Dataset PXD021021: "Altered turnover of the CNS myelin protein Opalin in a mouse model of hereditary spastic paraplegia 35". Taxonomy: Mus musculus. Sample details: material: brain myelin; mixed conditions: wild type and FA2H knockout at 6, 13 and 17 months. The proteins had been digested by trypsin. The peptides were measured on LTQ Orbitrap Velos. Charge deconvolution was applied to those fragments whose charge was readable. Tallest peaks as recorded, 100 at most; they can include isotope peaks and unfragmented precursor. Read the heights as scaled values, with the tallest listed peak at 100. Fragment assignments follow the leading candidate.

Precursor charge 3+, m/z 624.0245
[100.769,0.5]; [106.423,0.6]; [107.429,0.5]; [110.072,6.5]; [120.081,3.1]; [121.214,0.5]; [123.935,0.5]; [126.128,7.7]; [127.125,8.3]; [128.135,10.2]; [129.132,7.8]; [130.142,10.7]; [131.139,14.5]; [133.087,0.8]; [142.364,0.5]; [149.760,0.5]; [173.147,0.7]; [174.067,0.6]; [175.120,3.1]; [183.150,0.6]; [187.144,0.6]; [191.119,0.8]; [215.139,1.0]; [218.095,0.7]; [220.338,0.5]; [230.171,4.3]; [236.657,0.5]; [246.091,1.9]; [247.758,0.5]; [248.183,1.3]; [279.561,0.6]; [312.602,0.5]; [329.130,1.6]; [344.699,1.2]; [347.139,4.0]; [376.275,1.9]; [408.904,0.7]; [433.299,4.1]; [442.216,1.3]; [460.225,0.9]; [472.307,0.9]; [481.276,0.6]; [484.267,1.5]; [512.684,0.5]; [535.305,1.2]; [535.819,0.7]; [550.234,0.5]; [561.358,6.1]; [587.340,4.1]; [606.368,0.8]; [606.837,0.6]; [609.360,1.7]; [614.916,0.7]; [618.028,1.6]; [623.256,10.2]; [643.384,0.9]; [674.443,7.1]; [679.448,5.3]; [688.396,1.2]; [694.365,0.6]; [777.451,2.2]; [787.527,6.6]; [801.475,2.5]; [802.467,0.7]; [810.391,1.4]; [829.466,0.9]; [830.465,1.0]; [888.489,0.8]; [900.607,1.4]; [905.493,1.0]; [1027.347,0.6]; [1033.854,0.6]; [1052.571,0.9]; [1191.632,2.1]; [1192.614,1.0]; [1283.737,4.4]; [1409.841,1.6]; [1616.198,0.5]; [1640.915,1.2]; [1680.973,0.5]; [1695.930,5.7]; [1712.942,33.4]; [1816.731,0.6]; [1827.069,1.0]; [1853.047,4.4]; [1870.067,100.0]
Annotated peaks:
mz,ion
120.081,imm F
126.128,reporter ion
127.125,reporter ion
128.135,reporter ion
129.132,reporter ion
130.142,reporter ion
131.139,reporter ion
175.120,y1
230.171,cleaved tag
236.657,b2++
344.699,b4++
472.307,b2
535.305,y6++
587.340,b3
618.028,precursor-H2O+++
679.448,y3
688.396,b4
777.451,y4-NH3
801.475,b5
905.493,y5-NH3
1052.571,y6-NH3
1191.632,b8
1283.737,y8
1695.930,b10
1870.067,precursor
What it could be: {"NK[+229.1629]DTLFQDFK[+229.1629]R": "99%"}
Mods: a TMT 6/10/11-plex tag on K2 and a TMT 6/10/11-plex tag on K10
Molecular formula: C79[13C]8H138N20[15N]2O23
Calculated monoisotopic mass: 1869.0514 Da
Cleavages seen: 6 of 10
Protein match: Unconventional myosin-Id (Myo1d, Q5SYD0)
Position in protein: 523-533
Species: Mus musculus
Order not shown by the fragments: N1-K2, F6-D8, F9-K10